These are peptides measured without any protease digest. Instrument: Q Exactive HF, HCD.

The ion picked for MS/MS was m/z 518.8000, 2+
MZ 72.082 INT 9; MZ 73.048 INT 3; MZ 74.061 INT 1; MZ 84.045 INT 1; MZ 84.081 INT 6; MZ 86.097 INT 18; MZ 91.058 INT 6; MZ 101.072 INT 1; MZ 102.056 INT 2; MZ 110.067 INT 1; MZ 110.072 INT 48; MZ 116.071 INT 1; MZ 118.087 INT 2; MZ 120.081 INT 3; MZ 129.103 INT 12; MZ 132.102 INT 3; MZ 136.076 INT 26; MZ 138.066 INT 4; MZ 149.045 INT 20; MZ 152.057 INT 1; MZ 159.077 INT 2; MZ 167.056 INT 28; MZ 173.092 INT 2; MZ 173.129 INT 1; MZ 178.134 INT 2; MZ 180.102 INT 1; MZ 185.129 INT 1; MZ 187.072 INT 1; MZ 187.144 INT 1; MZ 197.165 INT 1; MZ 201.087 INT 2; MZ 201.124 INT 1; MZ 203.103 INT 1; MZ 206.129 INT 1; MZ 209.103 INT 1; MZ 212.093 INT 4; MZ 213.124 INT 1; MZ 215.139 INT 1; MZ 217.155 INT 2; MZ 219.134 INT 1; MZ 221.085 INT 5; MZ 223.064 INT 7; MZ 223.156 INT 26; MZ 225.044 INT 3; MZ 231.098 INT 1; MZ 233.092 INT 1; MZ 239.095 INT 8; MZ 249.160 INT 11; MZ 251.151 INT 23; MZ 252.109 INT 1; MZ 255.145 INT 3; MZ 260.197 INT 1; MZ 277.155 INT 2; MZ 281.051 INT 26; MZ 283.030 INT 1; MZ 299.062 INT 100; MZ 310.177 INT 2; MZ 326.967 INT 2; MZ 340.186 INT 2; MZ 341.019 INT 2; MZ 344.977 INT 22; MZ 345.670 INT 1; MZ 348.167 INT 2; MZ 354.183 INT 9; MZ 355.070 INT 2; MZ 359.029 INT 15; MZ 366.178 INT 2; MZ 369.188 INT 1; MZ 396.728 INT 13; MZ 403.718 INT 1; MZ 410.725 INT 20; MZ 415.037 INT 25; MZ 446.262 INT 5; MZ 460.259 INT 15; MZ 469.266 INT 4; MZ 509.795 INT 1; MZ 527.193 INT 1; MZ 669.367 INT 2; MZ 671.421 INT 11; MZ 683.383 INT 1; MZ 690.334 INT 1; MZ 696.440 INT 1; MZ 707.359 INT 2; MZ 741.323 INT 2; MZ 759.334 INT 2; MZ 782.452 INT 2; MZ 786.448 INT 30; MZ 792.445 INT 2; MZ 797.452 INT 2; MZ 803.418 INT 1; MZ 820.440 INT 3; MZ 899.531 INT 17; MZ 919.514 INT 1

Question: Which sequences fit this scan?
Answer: HLDGRQIVV
Estimated probability: 0.99

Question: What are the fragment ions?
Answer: {"72.082": "imm V", "84.045": "imm Q-NH3", "86.097": "imm L/I", "101.072": "imm Q", "110.072": "imm H", "118.087": "y1", "217.155": "y2", "223.156": "a2", "251.151": "b2", "345.670": "b6-NH3 2+", "348.167": "b3-H2O", "354.183": "b6 2+", "366.178": "b3", "410.725": "b7 2+", "460.259": "b8 2+", "509.795": "prec-H2O 2+", "671.421": "y6", "690.334": "b6-NH3", "707.359": "b6", "786.448": "y7", "792.445": "a7", "803.418": "b7-NH3", "820.440": "b7", "899.531": "y8", "919.514": "b8"}

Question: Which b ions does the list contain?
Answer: b2, b3, b6, b7 and b8.

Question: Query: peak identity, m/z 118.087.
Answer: m/z: 118.087 | Ion: y1 | Description: the last residue (V), charge 1+

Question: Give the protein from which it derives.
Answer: DnaJ homolog subfamily A member 2 (DNAJA2, O60884), residues 288 to 296.

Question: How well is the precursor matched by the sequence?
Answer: The m/z calculates to 518.7985, so the error is +2.8 ppm.